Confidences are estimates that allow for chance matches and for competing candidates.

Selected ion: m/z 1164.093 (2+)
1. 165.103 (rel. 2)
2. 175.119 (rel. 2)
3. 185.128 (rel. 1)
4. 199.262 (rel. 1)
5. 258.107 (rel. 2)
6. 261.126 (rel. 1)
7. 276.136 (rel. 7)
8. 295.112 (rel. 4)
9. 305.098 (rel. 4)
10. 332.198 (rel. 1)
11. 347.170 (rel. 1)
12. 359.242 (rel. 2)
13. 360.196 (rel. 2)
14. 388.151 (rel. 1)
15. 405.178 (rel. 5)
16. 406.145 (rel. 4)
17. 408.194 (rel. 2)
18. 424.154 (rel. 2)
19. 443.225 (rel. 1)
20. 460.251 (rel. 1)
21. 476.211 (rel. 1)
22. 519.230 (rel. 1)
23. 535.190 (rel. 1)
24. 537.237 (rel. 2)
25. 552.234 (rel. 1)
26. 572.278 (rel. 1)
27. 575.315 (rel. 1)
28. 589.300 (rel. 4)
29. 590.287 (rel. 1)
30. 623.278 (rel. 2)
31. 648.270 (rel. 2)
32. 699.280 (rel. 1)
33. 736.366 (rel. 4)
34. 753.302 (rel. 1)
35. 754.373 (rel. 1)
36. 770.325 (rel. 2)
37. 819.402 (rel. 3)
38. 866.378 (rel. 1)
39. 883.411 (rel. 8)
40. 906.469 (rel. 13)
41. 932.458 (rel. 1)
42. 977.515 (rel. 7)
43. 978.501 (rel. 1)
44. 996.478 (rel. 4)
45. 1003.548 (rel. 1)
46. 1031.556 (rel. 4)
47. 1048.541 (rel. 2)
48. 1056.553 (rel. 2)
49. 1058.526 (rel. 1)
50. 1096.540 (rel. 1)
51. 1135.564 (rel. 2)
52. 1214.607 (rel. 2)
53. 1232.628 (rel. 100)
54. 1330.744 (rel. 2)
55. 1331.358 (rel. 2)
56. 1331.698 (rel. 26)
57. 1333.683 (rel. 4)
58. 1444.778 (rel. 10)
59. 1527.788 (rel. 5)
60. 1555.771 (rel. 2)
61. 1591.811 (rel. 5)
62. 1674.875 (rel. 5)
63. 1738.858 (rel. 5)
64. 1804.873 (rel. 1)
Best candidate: LAFQEFM(+15.99)IVPSAAPSFSEALR [99%]
Modified residues: oxidation on M7
Chemical formula: C107H163N25O31S
Matched intensity: 83%
Bonds covered: 15 of 20
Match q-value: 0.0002
From protein: Enolase (SMACR_00379, A0A8S8ZQ61)
Position in protein: 164-184
Neutral mass: 2326.171 Da
Residues the ladder does not order: L1-A2, P14-F16, S17-E18, A19-L20
Fragment matches: y1 at 175.119; y3 at 359.242; y5 at 575.315; y8 at 906.469; y9 at 977.515; y10 at 1048.541; y11 at 1135.564; y12 at 1232.628; y13 at 1331.698; y14 at 1444.778; y15 at 1591.811; b2 at 185.128; b3 at 332.198; b4 at 460.251; b5 at 589.300; b6 at 736.366; b7 at 883.411; b8 at 996.478; y12-H2O at 1214.607; y16-CH4SO at 1674.875; b4-NH3 at 443.225; b5-NH3 at 572.278; b7-CH4SO at 819.402; b7-NH3 at 866.378; b9-CH4SO at 1031.556; int QE at 258.107; int M(+15.99)I at 261.126; int FQ at 276.136; int FM(+15.99) at 295.112; int AFQ at 347.170; int M(+15.99)IV at 360.196; int FQE at 405.178; int EFM(+15.99)-H2O at 406.145; int FM(+15.99)I at 408.194; int EFM(+15.99) at 424.154; int AFQE at 476.211; int EFM(+15.99)I at 537.237

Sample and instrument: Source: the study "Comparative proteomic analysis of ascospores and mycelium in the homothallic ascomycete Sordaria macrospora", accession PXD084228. Source organism: Sordaria macrospora. Sample details: genotype: wild type; medium: SWG medium. Proteins were proteolysed with trypsin. Instrument: Q Exactive HF; fragmentation: HCD.